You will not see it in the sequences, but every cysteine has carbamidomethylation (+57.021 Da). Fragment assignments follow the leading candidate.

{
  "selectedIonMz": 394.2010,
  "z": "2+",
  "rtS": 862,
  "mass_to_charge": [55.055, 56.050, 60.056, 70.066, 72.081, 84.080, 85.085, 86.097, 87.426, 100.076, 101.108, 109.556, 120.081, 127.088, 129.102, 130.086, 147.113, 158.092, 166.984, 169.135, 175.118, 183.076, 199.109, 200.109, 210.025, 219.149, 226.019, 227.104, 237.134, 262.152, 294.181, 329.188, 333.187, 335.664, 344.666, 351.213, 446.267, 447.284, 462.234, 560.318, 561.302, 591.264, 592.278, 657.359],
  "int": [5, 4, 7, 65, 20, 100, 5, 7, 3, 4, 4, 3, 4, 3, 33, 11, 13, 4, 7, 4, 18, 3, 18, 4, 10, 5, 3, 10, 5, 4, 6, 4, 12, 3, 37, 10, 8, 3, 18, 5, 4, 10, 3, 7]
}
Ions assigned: 175.12 y1 +R, 262.15 y2 +S, 333.19 y3 +A, 462.23 y4 +E, 591.26 y5 +E, 344.67 y6^2 +P, 158.09 y1-17, 335.66 y6-18^2, 169.14 a2, 70.07 imm P, 72.08 imm V
Peptide call: VPEEASR
Reliability: near certain
Modifications: none
Formula: C32H54N10O13
Theoretical neutral mass: 786.3872 Da
Explained intensity: 38%
Bonds covered: 6 of 6
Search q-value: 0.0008
Organism: Streptococcus pneumoniae
Residues whose order the peaks leave open: none

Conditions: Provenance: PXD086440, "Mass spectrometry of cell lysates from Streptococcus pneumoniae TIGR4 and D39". The study covers Streptococcus pneumoniae TIGR4 and Streptococcus pneumoniae D39. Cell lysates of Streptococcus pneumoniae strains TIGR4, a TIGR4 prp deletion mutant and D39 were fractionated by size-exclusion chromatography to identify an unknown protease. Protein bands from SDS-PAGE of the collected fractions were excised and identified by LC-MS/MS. Recorded for this sample: strain: TIGR4; genotype: wild type; material: cell lysate; extract: size-exclusion fractions 4-5, >10 kDa, SDS-PAGE band. The protein sample was treated with trypsin for digestion. Note that the instrument was Q Exactive HF.